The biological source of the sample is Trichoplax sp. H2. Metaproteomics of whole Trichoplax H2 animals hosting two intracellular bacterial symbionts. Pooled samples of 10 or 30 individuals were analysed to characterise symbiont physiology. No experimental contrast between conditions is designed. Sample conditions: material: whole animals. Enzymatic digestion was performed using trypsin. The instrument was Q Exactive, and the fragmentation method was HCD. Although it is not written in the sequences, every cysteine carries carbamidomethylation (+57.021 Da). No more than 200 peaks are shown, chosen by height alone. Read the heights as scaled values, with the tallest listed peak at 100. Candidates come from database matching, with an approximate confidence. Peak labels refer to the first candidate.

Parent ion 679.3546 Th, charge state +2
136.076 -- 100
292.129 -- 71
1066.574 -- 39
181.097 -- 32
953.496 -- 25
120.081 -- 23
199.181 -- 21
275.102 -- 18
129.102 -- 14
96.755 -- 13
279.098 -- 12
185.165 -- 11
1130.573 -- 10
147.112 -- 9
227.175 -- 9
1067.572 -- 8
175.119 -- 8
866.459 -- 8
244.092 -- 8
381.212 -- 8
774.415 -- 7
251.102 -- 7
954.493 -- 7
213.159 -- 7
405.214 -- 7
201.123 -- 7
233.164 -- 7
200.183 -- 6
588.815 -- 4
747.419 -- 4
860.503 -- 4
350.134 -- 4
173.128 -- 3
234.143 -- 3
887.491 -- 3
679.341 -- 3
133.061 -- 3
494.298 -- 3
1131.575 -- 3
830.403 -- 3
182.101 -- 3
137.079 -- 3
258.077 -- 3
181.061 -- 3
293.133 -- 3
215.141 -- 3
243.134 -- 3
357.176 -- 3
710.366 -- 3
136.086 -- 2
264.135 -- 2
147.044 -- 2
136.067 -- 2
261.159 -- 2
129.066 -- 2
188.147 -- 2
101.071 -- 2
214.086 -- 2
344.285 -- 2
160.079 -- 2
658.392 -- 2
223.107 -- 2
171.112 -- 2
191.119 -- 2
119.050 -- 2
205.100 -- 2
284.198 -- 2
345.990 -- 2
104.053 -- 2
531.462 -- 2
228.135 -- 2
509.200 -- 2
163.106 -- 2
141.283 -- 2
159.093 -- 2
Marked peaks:
| m/z | ion |
|---|---|
| 147.112 | y1 |
| 234.143 | y2 |
| 381.212 | y3 |
| 494.298 | y4 |
| 710.366 | y6 |
| 866.459 | y8 |
| 953.496 | y9 |
| 1066.574 | y10 |
| 292.129 | b2 |
| 405.214 | b3 |
| 129.102 | y1-18 |
| 588.815 | y11-18(2+) |
| 275.102 | b2-17 |
| 264.135 | a2 |
| 173.128 | LS-28 internal |
| 201.123 | LS internal |
| 233.164 | IF-28 internal |
| 261.159 | IF internal |
| 101.071 | immonium Q |
| 120.081 | immonium F |
| 136.076 | immonium Y |
| 137.079 | immonium Y+i |
| 293.133 | b2+i |
| 954.493 | y9+i |
| 1067.572 | y10+i |
Peptide call: YQLSGVTDIFSK
Probability: 0.99
Modifications: none
Formula: C62H96N14O20
Monoisotopic mass: 1356.6925 Da
Precursor error: +1.6 ppm
Explained intensity: 61%
Cleavages seen: 8 of 11
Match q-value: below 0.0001
From protein: Hypoxia up-regulated protein 1 (TRIADDRAFT_33578, B3SCT3)
Observed mass: 1356.695 Da
Order not shown by the fragments: Y1-Q2, G5-V6, T7-D8